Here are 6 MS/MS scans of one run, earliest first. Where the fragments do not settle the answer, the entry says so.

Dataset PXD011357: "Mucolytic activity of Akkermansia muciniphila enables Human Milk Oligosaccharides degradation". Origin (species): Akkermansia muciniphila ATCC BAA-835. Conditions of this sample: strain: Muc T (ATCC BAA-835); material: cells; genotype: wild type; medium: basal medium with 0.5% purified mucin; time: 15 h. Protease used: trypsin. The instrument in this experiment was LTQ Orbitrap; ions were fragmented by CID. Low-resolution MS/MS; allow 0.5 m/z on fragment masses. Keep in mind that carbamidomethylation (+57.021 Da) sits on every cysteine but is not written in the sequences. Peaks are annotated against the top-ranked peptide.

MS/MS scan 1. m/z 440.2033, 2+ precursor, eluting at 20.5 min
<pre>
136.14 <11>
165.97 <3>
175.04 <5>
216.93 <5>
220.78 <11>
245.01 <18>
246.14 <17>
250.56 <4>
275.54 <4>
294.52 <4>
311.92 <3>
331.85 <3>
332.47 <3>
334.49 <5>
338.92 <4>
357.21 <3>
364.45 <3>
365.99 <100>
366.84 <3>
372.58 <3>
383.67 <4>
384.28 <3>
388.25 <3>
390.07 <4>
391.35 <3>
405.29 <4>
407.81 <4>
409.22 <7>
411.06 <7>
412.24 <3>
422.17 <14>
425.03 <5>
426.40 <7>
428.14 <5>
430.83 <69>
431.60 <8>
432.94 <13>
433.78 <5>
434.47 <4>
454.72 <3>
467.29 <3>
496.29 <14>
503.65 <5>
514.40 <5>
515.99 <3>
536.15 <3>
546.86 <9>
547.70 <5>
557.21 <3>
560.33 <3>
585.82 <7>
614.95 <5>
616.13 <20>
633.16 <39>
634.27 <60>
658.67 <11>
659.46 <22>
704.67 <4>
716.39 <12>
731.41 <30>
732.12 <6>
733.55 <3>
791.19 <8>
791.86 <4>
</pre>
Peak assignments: y3 +SFR 409.22, y4 +S 496.29, y5 +Y 659.46, y6 +G 716.39, b3 +YGY 384.28, prec-H2O++ 430.83
ID: YGYSSFR 0.70

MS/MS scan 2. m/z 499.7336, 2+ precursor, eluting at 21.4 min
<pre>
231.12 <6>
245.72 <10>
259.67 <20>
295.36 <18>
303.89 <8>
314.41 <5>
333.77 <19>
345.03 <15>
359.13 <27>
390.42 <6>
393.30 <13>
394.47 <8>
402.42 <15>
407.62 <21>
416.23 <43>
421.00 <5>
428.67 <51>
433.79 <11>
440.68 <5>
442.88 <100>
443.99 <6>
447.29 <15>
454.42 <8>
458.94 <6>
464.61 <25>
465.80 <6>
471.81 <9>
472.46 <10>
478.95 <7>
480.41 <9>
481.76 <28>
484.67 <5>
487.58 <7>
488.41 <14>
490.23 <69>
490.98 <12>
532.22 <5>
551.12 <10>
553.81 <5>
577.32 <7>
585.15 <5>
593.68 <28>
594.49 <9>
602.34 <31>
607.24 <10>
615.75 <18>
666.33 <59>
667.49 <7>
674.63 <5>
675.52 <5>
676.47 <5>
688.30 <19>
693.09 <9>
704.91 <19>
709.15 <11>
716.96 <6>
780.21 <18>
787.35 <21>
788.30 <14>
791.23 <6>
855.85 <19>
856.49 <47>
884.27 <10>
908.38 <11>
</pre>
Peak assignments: y6 709.15, y7 +F 856.49, y7++ 428.67, y5-NH3 577.32, b7-NH3 688.30, prec-H2O++ 490.23
ID: AAFDQGDFK 0.90

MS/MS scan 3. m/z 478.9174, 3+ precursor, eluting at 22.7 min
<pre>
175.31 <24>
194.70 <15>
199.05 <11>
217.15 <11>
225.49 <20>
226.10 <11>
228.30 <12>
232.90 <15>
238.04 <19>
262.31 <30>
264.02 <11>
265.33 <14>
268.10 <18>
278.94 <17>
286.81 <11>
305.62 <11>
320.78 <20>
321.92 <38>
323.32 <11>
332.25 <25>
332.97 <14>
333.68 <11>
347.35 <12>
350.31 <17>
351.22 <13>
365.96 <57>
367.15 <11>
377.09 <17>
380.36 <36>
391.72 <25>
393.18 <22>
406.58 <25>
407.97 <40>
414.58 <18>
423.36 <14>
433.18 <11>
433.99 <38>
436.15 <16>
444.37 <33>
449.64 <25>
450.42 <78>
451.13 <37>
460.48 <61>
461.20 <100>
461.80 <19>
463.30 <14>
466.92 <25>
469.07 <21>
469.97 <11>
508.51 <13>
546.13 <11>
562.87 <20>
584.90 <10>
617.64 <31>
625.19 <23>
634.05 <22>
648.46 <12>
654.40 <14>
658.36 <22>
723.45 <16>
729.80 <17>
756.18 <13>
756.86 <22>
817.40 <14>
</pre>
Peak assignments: no assignments
ID: no reliable match

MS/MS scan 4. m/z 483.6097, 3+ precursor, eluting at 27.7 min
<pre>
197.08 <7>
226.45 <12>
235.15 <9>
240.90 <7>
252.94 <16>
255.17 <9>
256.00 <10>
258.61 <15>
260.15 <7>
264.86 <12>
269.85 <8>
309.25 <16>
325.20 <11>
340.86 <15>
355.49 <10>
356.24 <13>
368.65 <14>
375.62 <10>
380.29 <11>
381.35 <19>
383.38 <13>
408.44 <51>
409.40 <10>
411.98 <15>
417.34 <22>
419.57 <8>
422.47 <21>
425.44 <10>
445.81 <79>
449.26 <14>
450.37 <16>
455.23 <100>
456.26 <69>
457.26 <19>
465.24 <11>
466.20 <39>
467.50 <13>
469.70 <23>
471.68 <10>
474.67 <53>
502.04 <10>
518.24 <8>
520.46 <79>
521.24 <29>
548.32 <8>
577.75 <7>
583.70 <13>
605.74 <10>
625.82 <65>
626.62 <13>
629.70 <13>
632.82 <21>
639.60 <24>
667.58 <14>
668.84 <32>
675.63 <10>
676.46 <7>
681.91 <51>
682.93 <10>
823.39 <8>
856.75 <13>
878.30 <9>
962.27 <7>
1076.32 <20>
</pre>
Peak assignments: no assignments
ID: unidentified

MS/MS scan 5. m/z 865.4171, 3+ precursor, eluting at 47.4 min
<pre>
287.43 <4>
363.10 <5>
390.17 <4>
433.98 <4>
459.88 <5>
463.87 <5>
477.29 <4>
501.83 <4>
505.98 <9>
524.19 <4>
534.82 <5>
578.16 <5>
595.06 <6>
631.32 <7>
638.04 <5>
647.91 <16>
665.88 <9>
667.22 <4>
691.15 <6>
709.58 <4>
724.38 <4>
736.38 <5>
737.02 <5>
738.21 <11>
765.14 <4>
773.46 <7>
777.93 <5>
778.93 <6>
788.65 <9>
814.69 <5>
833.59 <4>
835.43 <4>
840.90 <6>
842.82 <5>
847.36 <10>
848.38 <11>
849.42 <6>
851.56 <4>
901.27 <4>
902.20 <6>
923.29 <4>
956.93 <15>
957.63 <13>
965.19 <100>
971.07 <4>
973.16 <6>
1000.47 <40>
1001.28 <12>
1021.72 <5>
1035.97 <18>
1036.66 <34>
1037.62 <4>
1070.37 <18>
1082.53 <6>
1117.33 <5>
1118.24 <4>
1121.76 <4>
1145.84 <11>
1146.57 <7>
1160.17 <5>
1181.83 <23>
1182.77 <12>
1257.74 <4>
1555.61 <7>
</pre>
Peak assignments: no assignments
ID: unassigned

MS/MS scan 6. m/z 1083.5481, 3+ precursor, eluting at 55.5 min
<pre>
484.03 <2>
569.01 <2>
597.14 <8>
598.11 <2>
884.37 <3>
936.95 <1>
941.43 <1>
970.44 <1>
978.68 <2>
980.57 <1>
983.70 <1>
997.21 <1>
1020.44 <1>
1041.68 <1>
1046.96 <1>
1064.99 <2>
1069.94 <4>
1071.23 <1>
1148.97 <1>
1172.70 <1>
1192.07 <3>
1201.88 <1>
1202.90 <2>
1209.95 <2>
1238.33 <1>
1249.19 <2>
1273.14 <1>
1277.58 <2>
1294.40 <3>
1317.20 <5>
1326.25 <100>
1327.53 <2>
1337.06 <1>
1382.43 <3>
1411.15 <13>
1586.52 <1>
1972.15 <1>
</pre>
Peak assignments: no assignments
ID: none found